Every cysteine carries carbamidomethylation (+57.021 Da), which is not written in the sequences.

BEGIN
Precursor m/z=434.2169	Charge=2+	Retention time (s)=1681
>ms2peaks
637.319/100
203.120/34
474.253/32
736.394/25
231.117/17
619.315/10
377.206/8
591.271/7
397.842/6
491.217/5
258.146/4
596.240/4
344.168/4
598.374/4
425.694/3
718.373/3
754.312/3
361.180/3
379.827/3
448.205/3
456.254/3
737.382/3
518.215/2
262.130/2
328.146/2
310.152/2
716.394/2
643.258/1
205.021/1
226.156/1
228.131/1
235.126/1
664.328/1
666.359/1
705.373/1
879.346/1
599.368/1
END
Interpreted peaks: 203.120 a2; 231.117 b2; 258.146 y2-H2O; 310.152 y5-H2O 2+; 377.206 y3; 456.254 y4-H2O; 474.253 y4; 491.217 int. YPTE; 619.315 y5-H2O; 637.319 y5; 718.373 y6-H2O; 736.394 y6
Candidate sequences:
* MVYPTEK	0.99
Mods: none | Monoisotopic mass: 866.4208 Da | Matched intensity: 80% | Bond coverage: 4 of 6 | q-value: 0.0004 | Taxon: Oncorhynchus mykiss | Order not shown by the fragments: T5-K7

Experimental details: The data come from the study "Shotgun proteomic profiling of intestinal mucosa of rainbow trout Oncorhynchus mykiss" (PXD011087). Source organism: Oncorhynchus mykiss. Sample conditions: material: posterior intestinal mucosa; treatment: mock exposure (sterile tryptic soya broth); time: 3 days post exposure; extract: FASP tryptic digest. Enzyme: trypsin. MS used: TripleTOF 5600.